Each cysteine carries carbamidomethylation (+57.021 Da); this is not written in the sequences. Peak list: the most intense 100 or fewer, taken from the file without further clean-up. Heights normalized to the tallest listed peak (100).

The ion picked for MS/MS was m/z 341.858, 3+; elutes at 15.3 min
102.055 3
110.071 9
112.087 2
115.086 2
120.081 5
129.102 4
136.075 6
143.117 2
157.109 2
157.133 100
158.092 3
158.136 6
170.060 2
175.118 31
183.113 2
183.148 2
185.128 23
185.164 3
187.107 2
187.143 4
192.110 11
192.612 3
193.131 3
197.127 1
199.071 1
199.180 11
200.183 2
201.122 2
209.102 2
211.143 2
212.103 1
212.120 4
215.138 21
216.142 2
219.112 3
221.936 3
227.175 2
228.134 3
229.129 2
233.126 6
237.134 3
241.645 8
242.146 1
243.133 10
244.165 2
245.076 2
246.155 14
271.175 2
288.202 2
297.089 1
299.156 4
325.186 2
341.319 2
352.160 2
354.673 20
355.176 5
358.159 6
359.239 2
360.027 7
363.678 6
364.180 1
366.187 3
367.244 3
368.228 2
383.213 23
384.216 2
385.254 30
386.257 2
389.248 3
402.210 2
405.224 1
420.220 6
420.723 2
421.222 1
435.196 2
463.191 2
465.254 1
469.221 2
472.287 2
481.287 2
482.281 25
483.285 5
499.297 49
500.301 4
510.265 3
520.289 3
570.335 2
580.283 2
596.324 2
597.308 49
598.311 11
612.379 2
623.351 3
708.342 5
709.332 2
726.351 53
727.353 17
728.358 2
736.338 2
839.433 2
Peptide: ALIEN[Deamidated]VHAR
ID confidence: high
Chemical formula: C44H74N14O14 | Bonds covered: 7 of 8 | Stretches of unproven order: A1-L2
Ion assignments:
102.055  imm E
110.071  imm H
112.087  imm R-NH3
157.109  y1-H2O
157.133  a2
158.092  y1-NH3
158.136  a2 isotope
175.118  y1
185.128  b2
192.110  y3 2+
192.612  y3 2+ isotope
199.180  int LI-CO
200.183  int LI-CO isotope
209.102  int HA
215.138  int IE-CO
216.142  int IE-CO isotope
227.175  int LI
229.129  y2-NH3
237.134  int VH
241.645  y4 2+
242.146  y4 2+ isotope
243.133  int IE
245.076  int EN[Deamidated]
246.155  y2
299.156  y5 2+
352.160  int N[Deamidated]VH
354.673  y6-H2O 2+
355.176  y6-H2O 2+ isotope
358.159  int IEN[Deamidated]
363.678  y6 2+
364.180  y6 2+ isotope
366.187  y3-NH3
383.213  y3
384.216  y3 isotope
420.220  y7 2+
420.723  y7 2+ isotope
421.222  y7 2+ 2nd isotope
465.254  y4-NH3
482.281  y4
483.285  y4 isotope
580.283  y5-NH3
597.308  y5
598.311  y5 isotope
708.342  y6-H2O
726.351  y6
727.353  y6 isotope
728.358  y6 2nd isotope
839.433  y7

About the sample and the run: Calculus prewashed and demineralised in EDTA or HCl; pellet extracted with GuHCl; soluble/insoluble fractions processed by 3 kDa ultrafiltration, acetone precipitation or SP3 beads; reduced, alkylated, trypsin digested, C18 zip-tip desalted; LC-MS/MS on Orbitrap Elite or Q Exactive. Conditions of this sample: organism: Homo sapiens; material: ancient dental calculus; protein fraction: insoluble (GuHCl). Enzymatic digestion was performed using trypsin.